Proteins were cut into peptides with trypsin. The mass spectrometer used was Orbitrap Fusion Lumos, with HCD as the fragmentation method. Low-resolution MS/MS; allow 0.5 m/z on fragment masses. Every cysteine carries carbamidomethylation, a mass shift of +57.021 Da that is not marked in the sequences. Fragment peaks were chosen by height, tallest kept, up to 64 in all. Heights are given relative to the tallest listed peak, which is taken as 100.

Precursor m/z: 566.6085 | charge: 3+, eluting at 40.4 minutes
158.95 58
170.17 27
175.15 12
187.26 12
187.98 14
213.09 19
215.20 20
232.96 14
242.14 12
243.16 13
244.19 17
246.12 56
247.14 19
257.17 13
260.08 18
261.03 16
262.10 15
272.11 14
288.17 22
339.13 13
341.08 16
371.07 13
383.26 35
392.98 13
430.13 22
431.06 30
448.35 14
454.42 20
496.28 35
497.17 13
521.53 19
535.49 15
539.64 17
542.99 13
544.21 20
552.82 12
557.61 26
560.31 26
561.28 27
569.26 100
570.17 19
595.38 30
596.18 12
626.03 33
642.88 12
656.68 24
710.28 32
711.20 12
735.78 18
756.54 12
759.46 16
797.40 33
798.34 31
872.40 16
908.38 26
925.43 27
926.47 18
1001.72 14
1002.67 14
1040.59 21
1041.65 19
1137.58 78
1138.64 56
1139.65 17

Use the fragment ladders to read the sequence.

Precursor at m/z 566.6085 and 3+, hence neutral mass 1696.804 Da.

The y series is read from the C-terminus and starts from water plus a proton (19.018):
y1 175.15: +156.13 = R
y2 246.12: +70.97 = A
y3 383.26: +137.14 = H
y4 496.28: +113.02 = L/I
y5 595.38: +99.10 = V
y6 710.28: +114.90 = D
y7 797.40: +87.12 = S
y8 925.43: +128.03 = K/Q
y9 1040.59: +115.16 = D
y10 1137.58: +96.99 = P
End of the y ladder to MH+: 560.23 = a gap, not read here

The b series goes from the N-terminus, and its starting value is a proton (1.007):
b2 288.17: +287.16 = a gap (could be M + R, or T + W, in either order)
b4 561.28: +273.11 = a gap (could be C(+57.02) + L/I, or S + W, in either order)

That gives {287.16}{273.11}PD(K/Q)SDVLHAR; these steps do not settle the rest. I and L are not distinguished.

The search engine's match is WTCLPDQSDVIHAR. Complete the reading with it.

The gap of 287.16 is WT, calculated 287.127.
The gap of 273.11 is C(+57.02)L, calculated 273.115.
The whole peptide comes to 1696.799 Da, against 1696.804 measured.

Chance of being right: 99%
Marked peaks:
immonium W	158.95
y1	175.15
y2	246.12
a2	260.08
b2	288.17
y3	383.26
b3-18	430.13
y8-18^2	454.42
y4	496.28
y4 isotope	497.17
b4	561.28
y10^2	569.26
y5	595.38
y11^2	626.03
y6	710.28
y6 isotope	711.20
y13^2	756.54
y7	797.40
y8	925.43
y8 isotope	926.47
y9	1040.59
y10	1137.58
y10 isotope	1138.64